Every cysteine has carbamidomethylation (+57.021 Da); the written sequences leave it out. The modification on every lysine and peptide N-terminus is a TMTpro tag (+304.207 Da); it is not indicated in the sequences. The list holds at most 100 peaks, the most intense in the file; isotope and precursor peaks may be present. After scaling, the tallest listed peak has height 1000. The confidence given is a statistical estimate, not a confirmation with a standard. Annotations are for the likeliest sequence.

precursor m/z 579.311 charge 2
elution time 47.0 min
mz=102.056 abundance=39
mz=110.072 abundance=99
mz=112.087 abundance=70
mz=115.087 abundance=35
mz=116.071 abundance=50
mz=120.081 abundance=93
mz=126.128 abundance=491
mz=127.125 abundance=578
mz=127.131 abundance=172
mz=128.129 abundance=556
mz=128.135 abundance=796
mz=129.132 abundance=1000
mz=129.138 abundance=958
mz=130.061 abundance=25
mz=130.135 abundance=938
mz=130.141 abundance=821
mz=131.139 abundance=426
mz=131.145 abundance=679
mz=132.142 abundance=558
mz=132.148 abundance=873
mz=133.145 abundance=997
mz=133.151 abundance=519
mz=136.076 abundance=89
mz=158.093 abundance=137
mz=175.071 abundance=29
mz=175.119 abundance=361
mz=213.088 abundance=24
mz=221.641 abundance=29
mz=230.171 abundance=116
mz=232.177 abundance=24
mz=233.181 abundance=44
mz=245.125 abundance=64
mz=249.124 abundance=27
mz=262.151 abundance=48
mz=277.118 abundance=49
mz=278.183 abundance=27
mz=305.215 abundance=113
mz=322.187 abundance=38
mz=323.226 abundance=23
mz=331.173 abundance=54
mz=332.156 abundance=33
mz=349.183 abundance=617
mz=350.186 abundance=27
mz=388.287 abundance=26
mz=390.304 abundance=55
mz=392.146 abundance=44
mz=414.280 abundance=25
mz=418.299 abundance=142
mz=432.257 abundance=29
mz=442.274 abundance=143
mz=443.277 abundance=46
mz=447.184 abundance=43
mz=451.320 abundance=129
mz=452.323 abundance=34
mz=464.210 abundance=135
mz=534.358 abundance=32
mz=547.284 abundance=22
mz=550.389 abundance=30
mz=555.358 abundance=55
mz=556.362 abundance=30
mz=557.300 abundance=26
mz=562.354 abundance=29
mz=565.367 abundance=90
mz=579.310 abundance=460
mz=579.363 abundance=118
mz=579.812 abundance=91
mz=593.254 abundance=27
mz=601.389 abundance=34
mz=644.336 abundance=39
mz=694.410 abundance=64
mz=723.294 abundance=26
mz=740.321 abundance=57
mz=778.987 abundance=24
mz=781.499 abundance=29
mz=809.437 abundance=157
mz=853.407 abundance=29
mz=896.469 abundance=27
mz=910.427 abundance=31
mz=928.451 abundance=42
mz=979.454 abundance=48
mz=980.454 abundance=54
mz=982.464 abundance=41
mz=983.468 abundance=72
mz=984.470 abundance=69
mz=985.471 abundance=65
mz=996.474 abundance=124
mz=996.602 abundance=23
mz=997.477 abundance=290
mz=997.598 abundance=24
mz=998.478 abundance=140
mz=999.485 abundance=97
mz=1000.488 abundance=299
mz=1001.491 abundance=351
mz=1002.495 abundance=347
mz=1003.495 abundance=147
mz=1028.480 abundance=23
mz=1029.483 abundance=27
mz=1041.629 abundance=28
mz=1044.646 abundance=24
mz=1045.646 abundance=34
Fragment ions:
  175.119 y1
  262.151 y2
  349.183 y3
  464.210 y4
  593.254 y5
  740.321 y6
  418.299 b1
  565.367 b2
  694.410 b3
  809.437 b4
  896.469 b5
  158.093 y1-17
  245.125 y2-17
  331.173 y3-18
  332.156 y3-17
  447.184 y4-17
  723.294 y6-17
  390.304 a1
  579.310 p^2+
  392.146 int. FED
  102.056 imm. E
  112.087 imm. R-17
  120.081 imm. F
  305.215 tag ion
  126.128 tag reporter
  127.125 tag reporter
  127.131 tag reporter
  128.129 tag reporter
  128.135 tag reporter
  129.132 tag reporter
  129.138 tag reporter
  130.135 tag reporter
  130.141 tag reporter
  131.139 tag reporter
  131.145 tag reporter
  132.142 tag reporter
  132.148 tag reporter
  133.145 tag reporter
  133.151 tag reporter
  350.186 y3 13C
  579.812 p^2+ 13C
What it could be: {"LFEDSSR": "secure, 99%"}
PTMs: only the fixed ones | Molecular formula: C44[13C]7H81N11[15N]2O17 | Monoisotopic mass: 1156.6049 Da | Intensity explained: 77% | Backbone bonds with an ion: 6 of 6 | Protein: Citron Rho-interacting kinase (CIT, O14578) | Organism: Homo sapiens | Measured neutral mass: 1156.607 Da | Stretches of unproven order: none

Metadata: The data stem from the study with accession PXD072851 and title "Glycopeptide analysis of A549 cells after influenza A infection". Sample conditions: organism: Homo sapiens; influenza A virus; strain: A549; material: cells; fraction: F13. Digested with trypsin. Fragmented using HCD.